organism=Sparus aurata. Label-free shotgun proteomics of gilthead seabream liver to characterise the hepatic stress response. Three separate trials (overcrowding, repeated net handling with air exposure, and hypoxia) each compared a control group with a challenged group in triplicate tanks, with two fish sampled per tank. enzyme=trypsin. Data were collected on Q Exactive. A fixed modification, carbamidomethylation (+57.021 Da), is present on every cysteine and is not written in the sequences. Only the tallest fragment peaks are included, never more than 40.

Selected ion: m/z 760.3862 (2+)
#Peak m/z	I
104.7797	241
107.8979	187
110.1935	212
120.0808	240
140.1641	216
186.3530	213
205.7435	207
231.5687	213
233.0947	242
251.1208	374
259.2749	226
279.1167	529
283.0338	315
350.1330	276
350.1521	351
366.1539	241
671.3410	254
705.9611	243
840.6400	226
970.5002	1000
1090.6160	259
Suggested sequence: MFAVTPLMEPVER, probability 90%
Calculated monoisotopic mass: 1518.7575 Da
Backbone bonds with an ion: 3 of 12
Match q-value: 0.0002
Neutral mass: 1518.758 Da
Fragment assignments: {"120.0808": "immonium F", "251.1208": "a2", "279.1167": "b2", "350.1521": "b3", "970.5002": "y8"}